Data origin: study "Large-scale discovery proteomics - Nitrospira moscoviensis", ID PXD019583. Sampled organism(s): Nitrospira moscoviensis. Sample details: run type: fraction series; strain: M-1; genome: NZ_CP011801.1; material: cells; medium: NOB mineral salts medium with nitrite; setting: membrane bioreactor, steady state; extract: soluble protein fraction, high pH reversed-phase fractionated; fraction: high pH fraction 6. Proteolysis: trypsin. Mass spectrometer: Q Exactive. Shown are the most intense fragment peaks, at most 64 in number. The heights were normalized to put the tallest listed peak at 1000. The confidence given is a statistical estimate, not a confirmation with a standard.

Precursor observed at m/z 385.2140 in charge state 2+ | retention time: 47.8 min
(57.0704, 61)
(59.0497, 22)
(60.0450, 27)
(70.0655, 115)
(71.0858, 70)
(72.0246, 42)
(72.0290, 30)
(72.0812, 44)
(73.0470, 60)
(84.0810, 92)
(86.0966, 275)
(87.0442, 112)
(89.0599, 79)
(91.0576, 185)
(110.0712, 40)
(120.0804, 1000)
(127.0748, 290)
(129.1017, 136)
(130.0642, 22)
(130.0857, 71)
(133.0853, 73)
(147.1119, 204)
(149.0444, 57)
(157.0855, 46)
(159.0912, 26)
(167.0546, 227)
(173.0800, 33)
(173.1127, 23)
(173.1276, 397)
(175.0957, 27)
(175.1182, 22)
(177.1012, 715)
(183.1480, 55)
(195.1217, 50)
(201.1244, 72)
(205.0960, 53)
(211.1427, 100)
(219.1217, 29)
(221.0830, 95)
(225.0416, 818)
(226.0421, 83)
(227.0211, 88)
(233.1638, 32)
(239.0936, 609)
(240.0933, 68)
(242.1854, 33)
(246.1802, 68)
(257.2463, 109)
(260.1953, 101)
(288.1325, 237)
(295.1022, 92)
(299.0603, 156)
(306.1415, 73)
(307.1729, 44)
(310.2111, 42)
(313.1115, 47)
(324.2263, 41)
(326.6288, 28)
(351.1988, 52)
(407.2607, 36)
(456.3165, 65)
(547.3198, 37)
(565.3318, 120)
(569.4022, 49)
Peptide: GFGTFLK (confidence 0.90)
Chemical formula: C38H56N8O9 | Bonds covered: 4 of 6 | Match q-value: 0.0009 | Neutral mass: 768.413 Da | Order not fixed by the main ion series: G1-F2, G3-T4
Assignments:
(57.0704, 61) "unassigned"
(59.0497, 22) "unassigned"
(60.0450, 27) "unassigned"
(70.0655, 115) "unassigned"
(71.0858, 70) "unassigned"
(72.0246, 42) "unassigned"
(72.0290, 30) "unassigned"
(72.0812, 44) "unassigned"
(73.0470, 60) "unassigned"
(84.0810, 92) "immonium K-NH3"
(86.0966, 275) "immonium L/I"
(87.0442, 112) "unassigned"
(89.0599, 79) "unassigned"
(91.0576, 185) "unassigned"
(110.0712, 40) "unassigned"
(120.0804, 1000) "immonium F"
(127.0748, 290) "unassigned"
(129.1017, 136) "y1-H2O"
(130.0642, 22) "unassigned"
(130.0857, 71) "y1-NH3"
(133.0853, 73) "unassigned"
(147.1119, 204) "y1"
(149.0444, 57) "unassigned"
(157.0855, 46) "unassigned"
(159.0912, 26) "unassigned"
(167.0546, 227) "unassigned"
(173.0800, 33) "unassigned"
(173.1127, 23) "unassigned"
(173.1276, 397) "unassigned"
(175.0957, 27) "unassigned"
(175.1182, 22) "unassigned"
(177.1012, 715) "a2"
(183.1480, 55) "unassigned"
(195.1217, 50) "unassigned"
(201.1244, 72) "unassigned"
(205.0960, 53) "b2"
(211.1427, 100) "unassigned"
(219.1217, 29) "unassigned"
(221.0830, 95) "unassigned"
(225.0416, 818) "unassigned"
(226.0421, 83) "unassigned"
(227.0211, 88) "unassigned"
(233.1638, 32) "unassigned"
(239.0936, 609) "unassigned"
(240.0933, 68) "unassigned"
(242.1854, 33) "y2-H2O"
(246.1802, 68) "unassigned"
(257.2463, 109) "unassigned"
(260.1953, 101) "y2"
(288.1325, 237) "FGT-H2O internal"
(295.1022, 92) "unassigned"
(299.0603, 156) "unassigned"
(306.1415, 73) "FGT internal"
(307.1729, 44) "unassigned"
(310.2111, 42) "unassigned"
(313.1115, 47) "unassigned"
(324.2263, 41) "unassigned"
(326.6288, 28) "unassigned"
(351.1988, 52) "unassigned"
(407.2607, 36) "y3"
(456.3165, 65) "unassigned"
(547.3198, 37) "y5-H2O"
(565.3318, 120) "y5"
(569.4022, 49) "unassigned"